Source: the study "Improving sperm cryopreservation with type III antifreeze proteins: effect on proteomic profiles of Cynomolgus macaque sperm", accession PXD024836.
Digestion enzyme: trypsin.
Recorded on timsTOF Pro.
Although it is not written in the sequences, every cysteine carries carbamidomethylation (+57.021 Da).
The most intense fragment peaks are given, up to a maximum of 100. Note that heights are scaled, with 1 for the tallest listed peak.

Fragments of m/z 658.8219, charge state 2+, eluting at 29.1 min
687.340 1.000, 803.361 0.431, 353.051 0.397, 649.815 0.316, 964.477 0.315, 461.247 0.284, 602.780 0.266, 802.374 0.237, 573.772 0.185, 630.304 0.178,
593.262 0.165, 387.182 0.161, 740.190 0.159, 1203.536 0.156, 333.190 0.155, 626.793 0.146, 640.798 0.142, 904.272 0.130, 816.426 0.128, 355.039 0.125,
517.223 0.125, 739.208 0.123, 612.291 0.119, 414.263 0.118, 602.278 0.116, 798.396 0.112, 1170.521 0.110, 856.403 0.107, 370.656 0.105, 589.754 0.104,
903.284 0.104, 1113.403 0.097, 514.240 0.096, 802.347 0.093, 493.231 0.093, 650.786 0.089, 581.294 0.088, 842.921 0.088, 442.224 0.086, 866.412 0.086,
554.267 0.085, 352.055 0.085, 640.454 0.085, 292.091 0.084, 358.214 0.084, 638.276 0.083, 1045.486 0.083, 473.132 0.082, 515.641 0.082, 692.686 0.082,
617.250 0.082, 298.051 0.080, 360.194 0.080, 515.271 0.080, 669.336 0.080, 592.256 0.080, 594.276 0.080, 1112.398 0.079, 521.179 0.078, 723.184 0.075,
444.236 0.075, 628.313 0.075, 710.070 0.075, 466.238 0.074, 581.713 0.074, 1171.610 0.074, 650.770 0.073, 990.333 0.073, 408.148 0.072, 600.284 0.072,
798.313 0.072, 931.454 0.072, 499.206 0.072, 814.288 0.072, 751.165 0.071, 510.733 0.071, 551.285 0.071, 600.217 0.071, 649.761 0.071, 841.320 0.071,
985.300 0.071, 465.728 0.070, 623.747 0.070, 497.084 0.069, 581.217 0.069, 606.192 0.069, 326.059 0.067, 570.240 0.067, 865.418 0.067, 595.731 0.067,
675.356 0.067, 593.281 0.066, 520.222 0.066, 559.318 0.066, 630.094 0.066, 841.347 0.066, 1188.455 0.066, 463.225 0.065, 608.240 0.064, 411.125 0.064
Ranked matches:
  IGTDKDPEQWK - very high, 99%
Modified residues: none; Chemical formula: C58H89N15O20; Mass error: -8.8 ppm; Explained intensity: 31%; Cleavages seen: 9 of 10; Cleavage: one end was not made by the enzyme; Order not shown by the fragments: P7-E8
Marked peaks:
* 333.190 = y2
* 387.182 = b4
* 461.247 = y3
* 465.728 = y7(2+)
* 514.240 = y8-18(2+)
* 515.271 = b5
* 573.772 = y9(2+)
* 593.281 = y10-18(2+)
* 602.278 = y10(2+)
* 612.291 = b6-18
* 630.304 = b6
* 649.815 = prec-18(2+)
* 669.336 = y5-18
* 687.340 = y5
* 802.374 = y6
* 856.403 = b8
* 1045.486 = y8
* 1170.521 = b10
* 1203.536 = y10